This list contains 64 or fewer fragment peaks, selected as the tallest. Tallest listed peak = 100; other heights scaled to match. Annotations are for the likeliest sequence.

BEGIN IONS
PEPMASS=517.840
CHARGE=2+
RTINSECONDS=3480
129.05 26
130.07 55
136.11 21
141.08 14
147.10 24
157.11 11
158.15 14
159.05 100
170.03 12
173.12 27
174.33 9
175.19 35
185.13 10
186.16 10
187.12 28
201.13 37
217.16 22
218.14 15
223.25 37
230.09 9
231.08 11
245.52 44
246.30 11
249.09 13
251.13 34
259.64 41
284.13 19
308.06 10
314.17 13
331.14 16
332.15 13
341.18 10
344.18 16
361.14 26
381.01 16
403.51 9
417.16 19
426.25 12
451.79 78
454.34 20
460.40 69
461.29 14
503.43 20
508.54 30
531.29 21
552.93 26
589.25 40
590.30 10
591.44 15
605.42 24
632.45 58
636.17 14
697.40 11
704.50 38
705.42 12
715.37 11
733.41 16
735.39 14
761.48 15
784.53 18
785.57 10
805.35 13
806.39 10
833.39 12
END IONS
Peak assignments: 129.05 = y(1)-18 | 147.10 = y(1) | 223.25 = a(2) | 251.13 = b(2) | 308.06 = b(3) or y(6)(2+) | 314.17 = y(3)-17 | 331.14 = y(3) | 508.54 = p-18(2+) | 605.42 = b(6) | 704.50 = b(7) | 705.42 = b(7) 13C | 784.53 = y(8) | 785.57 = y(8) 13C
Interpretation: HLGLLAVIAK
Estimated confidence: 0.99
PTMs: none; Elemental formula: C49H87N13O11; Calculated mass: 1033.6648 Da; Matched intensity: 20%; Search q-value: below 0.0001

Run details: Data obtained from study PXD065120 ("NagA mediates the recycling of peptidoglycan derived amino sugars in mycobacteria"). The sample was obtained from Mycolicibacterium smegmatis. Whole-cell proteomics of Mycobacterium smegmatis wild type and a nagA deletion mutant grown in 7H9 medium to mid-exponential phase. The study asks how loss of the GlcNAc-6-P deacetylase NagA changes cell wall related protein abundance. Conditions of this sample: material: whole cells; medium: Middlebrook 7H9; time: mid-exponential phase (OD600 0.8); genotype: nagA deletion mutant. Protein cleavage by trypsin. MS instrument: Orbitrap Fusion. Fragment masses are of low resolution, good to about 0.5 m/z.